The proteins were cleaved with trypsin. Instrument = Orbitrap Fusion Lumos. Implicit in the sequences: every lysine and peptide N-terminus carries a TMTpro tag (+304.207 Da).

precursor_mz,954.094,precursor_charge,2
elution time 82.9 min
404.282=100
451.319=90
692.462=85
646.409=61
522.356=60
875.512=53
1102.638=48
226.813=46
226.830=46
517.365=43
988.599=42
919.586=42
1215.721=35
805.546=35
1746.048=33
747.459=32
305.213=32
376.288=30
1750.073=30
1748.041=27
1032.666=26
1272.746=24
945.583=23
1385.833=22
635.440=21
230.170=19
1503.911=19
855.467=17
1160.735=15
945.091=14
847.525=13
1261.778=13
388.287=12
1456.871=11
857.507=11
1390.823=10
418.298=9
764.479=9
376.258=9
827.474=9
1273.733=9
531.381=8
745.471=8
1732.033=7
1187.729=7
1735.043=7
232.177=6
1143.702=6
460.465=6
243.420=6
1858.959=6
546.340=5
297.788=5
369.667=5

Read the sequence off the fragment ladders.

Taking the precursor at m/z 954.094 with its charge of 2+, we get a neutral mass of 1906.173 Da.

From a start of water plus a proton (19.018), the y ions read from the C-terminal end:
y1 451.319: +432.301 = K(+304.21)
y2 522.356: +71.037 = A
y3 635.440: +113.084 = L/I
y4 692.462: +57.022 = G
y5 805.546: +113.084 = L/I
y6 919.586: +114.040 = N
y7 1032.666: +113.080 = L/I
y8 1160.735: +128.069 = Q
y9 1261.778: +101.043 = T
y10 1390.823: +129.045 = E
y11 1503.911: +113.088 = L/I
MH+ - last y ion: 403.27 = V with the terminal +304.21

b ions in order from the N-terminus, measured from a proton (1.007):
b1 404.282: +403.275 = V with the terminal +304.21
b2 517.365: +113.083 = L/I
b3 646.409: +129.044 = E
b4 747.459: +101.050 = T
b5 875.512: +128.053 = Q
b6 988.599: +113.087 = L/I
b7 1102.638: +114.039 = N
b8 1215.721: +113.083 = L/I
b9 1272.746: +57.025 = G
b10 1385.833: +113.087 = L/I
b11 1456.871: +71.038 = A
From the final b ion to the whole peptide (MH+ minus water): 432.30 = K(+304.21)

The peptide that matches is VLETQLNLGLAK, with a calculated mass of 1906.175 Da. Telling L from I takes more than these masses.

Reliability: 0.99
Annotated peaks: 404.282 b_1, 451.319 y_1, 692.462 y_4, 646.409 b_3, 522.356 y_2, 875.512 b_5, 1102.638 b_7, 517.365 b_2, 988.599 b_6, 919.586 y_6, 1215.721 b_8, 805.546 y_5, 747.459 b_4, 305.213 cleaved tag, 376.288 a_1, 1032.666 y_7, 1272.746 b_9, 945.583 prec-NH3++, 1385.833 b_10, 635.440 y_3, 1503.911 y_11, 1160.735 y_8, 945.091 prec-H2O++, 847.525 a_5, 1261.778 y_9, 1456.871 b_11, 857.507 b_5-H2O, 1390.823 y_10, 1187.729 a_8, 1143.702 y_8-NH3